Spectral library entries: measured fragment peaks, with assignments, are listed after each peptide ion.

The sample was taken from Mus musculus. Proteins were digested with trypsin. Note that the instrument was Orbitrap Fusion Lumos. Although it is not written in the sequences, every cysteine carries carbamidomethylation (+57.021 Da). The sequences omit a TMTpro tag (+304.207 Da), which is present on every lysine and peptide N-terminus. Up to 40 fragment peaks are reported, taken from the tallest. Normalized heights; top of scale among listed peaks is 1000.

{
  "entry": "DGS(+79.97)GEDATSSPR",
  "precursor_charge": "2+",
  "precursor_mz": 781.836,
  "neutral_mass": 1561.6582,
  "mz": [112.05, 136.06, 152.06, 174.04, 175.12, 181.59, 230.17, 255.14, 270.18, 272.17, 305.21, 312.05, 322.24, 348.26, 420.24, 424.19, 446.23, 546.28, 548.37, 600.31, 618.32, 716.39, 723.84, 734.40, 741.85, 847.37, 865.39, 919.41, 998.41, 1027.43, 1045.45, 1063.46, 1143.45, 1235.52, 1289.54, 1291.55, 1304.55, 1308.56, 1326.57, 1464.69],
  "height": [103, 216, 188, 66, 116, 57, 100, 158, 46, 92, 37, 62, 47, 45, 119, 38, 43, 101, 57, 58, 475, 39, 137, 71, 435, 115, 47, 112, 46, 50, 322, 98, 37, 57, 89, 130, 134, 948, 241, 1000],
  "annotation": ["", "", "", "", "y1", "", "", "y2-NH3", "", "y2", "tag ion", "", "", "", "b1", "", "y4", "b3-H3PO4", "", "y6-H2O", "y6", "", "", "", "", "b6-H3PO4", "", "y9", "", "", "y11-H3PO4", "", "", "", "", "", "", "", "", ""]
}
Conf.: 99%